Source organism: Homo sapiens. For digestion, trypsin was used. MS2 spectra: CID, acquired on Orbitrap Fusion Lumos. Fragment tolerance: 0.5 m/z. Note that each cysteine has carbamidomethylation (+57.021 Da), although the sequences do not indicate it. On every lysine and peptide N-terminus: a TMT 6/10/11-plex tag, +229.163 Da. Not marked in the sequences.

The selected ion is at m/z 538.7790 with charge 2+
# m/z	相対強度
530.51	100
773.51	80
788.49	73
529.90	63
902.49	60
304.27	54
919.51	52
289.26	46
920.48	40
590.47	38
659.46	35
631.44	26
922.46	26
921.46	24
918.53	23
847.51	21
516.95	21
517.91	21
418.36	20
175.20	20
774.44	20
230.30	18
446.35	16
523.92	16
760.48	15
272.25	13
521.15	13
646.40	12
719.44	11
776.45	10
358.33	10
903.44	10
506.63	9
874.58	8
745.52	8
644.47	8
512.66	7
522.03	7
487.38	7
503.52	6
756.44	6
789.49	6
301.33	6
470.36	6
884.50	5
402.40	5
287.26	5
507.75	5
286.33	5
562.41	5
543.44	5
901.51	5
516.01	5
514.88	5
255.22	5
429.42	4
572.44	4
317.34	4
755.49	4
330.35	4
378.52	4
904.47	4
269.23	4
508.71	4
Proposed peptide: ATQEENR (probable, 85%) or SEGSPSQR (outside chance, 10%)
Modified residues: only the fixed ones; Calculated mass: 1075.5461 Da; Precursor error: -2.5 ppm; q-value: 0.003; From protein: Transforming acidic coiled-coil-containing protein 3 (TACC3, Q9Y6A5); Protein positions: 650-656; Species: Homo sapiens; Measured neutral mass: 1075.543 Da; Residues whose order the peaks leave open: Q3-E4
Peak annotations (best match):
175.20,y1
289.26,y2
418.36,y3
776.45,y6
301.33,b1
402.40,b2
659.46,b4
788.49,b5
902.49,b6
272.25,y2-NH3
884.50,b6-H2O
631.44,a4
760.48,a5
874.58,a6
529.90,prec-H2O++
789.49,b5 13C
903.44,b6 13C